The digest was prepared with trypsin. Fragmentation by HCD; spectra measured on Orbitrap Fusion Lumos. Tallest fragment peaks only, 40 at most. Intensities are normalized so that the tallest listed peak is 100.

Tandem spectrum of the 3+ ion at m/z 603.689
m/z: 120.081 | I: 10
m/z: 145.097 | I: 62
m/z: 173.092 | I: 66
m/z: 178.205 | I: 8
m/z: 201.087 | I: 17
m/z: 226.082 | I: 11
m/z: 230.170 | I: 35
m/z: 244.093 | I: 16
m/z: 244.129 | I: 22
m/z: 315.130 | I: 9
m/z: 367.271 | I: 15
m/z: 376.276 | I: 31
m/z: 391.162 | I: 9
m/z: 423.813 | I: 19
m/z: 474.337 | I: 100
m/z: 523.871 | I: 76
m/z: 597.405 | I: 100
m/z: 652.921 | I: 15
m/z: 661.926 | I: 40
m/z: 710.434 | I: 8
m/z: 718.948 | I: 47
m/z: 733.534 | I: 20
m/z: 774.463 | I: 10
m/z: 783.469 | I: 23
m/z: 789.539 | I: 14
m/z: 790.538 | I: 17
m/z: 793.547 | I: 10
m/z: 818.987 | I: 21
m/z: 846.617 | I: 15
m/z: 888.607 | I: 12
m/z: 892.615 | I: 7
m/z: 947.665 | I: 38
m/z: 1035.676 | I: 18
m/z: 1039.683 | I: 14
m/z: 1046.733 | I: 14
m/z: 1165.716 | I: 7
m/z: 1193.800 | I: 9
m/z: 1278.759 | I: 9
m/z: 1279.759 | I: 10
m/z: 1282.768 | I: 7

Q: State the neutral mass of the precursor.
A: Multiplying (m/z − 1.00728) by 3 gives a neutral mass of 1808.045 Da.

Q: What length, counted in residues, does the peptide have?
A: It contains 12 residues.

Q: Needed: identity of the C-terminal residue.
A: Lysine (K).

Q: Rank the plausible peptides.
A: {"TAAENEFVTLK[+229.1629]K[+229.1629]": "confident"}

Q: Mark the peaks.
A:
| m/z | ion |
|---|---|
| 120.081 | immonium F |
| 145.097 | a2 |
| 173.092 | b2 |
| 201.087 | internal-AE |
| 226.082 | internal-EN-18 |
| 230.170 | tag ion |
| 244.093 | internal-EN |
| 244.129 | b3 |
| 315.130 | internal-AEN |
| 367.271 | y2^2 |
| 376.276 | y1 |
| 391.162 | internal-NEF |
| 423.813 | y3^2 |
| 474.337 | y4^2 |
| 523.871 | y5^2 |
| 597.405 | y6^2 |
| 652.921 | y7-18^2 |
| 661.926 | y7^2 |
| 710.434 | y8-17^2 |
| 718.948 | y8^2 |
| 733.534 | y2 |
| 774.463 | y9-18^2 |
| 783.469 | y9^2 |
| 818.987 | y10^2 |
| 846.617 | y3 |
| 947.665 | y4 |
| 1046.733 | y5 |
| 1193.800 | y6 |